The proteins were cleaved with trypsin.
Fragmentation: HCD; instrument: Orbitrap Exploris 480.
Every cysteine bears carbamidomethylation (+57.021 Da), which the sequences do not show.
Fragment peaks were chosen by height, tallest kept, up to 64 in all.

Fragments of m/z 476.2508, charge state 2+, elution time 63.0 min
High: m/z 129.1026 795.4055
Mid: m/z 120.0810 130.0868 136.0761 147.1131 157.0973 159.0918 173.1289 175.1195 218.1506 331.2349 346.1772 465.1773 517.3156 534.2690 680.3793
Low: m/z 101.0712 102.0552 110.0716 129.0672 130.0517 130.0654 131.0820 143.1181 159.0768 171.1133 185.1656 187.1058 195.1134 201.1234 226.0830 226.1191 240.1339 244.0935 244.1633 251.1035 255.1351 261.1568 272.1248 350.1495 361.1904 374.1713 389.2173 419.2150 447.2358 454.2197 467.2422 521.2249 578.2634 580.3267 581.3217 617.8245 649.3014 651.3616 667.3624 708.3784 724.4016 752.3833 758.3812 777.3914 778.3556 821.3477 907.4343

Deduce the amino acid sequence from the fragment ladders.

With m/z 476.2508 and charge 2+, the precursor has a neutral mass of 950.487 Da.

y ladder, read from the C-terminal end, beginning with water plus a proton (19.018):
y1 147.1131: +128.0953 = K
y2 218.1506: +71.0375 = A
y3 331.2349: +113.0843 = L/I
y4 517.3156: +186.0807 = W
y5 680.3793: +163.0637 = Y
y6 795.4055: +115.0262 = D
Subtract the last y ion from the whole peptide (MH+): 156.09 = a mass that would fit R, or G + V

b fragments, read from the N-terminus, starting with one proton (1.007):
b? 157.0973: +156.0900 = a mass that would fit R, or G + V
b? 272.1248: +115.0275 = D

Result: <156.0900>DYWLAK, incomplete where a mass is shown. L stands for leucine or isoleucine, which have the same mass.

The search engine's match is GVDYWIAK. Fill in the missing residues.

156.0900 Da is GV, whose residues add up to 156.090.
Total: 950.486 Da calculated, 950.487 Da from the precursor.

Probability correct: 99%
Fragment matches: 147.11 = y(1); 218.15 = y(2); 331.23 = y(3); 517.32 = y(4); 680.38 = y(5); 795.41 = y(6); 157.10 = b(2); 272.12 = b(3); 130.09 = y(1)-NH3; 201.12 = y(2)-NH3; 777.39 = y(6)-H2O; 129.10 = a(2); 467.24 = precursor-H2O^2; 350.15 = int YW; 465.18 = int DYW; 534.27 = int YWIA; 578.26 = int DYWI; 136.08 = Imm-Y; 159.09 = Imm-W